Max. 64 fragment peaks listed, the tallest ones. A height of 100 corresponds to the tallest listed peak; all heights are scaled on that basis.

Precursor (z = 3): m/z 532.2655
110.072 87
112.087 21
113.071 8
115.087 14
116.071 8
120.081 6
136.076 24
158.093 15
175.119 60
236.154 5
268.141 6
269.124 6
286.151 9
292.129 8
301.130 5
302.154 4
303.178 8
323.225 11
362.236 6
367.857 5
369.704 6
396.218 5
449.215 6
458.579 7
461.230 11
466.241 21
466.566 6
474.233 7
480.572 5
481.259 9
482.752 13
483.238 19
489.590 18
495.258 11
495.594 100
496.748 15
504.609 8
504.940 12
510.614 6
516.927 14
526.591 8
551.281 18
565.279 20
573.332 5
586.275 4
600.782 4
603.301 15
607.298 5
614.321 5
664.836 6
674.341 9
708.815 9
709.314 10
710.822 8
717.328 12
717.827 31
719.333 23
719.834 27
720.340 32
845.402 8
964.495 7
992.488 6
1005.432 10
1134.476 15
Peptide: [TMTpro]-REC[Carbamidomethyl]GNAHYQR (very strong)
Chemical formula: C59[13C]7H104N22[15N]2O20S
Backbone bonds with an ion: 8 of 9
Protein match: Peptidyl-prolyl cis-trans isomerase FKBP8 (FKBP8, Q14318)
Organism: Homo sapiens
Measured neutral mass: 1593.775 Da
Peak assignments: 175.12 (y1), 303.18 (y2), 466.24 (y3), 603.30 (y4), 302.15 (y4^2), 674.34 (y5), 845.40 (y7), 1005.43 (y8), 1134.48 (y9), 461.23 (b5^2), 992.49 (b6), 496.75 (b6^2), 565.28 (b7^2), 158.09 (y1-17), 286.15 (y2-17), 449.22 (y3-17), 586.28 (y4-17), 573.33 (b2-17), 964.50 (a6), 526.59 (precursor-17^3), 110.07 (immonium H), 112.09 (immonium R-17), 136.08 (immonium Y)

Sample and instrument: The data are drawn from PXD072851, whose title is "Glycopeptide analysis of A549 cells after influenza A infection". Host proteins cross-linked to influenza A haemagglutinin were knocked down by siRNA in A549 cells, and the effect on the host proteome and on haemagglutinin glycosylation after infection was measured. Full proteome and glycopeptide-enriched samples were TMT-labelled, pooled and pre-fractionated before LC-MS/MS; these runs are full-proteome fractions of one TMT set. Recorded for this sample: organism: Homo sapiens; influenza A virus; strain: A549; material: cells; fraction: F14. Protease for the digest: trypsin. Fragmentation by HCD.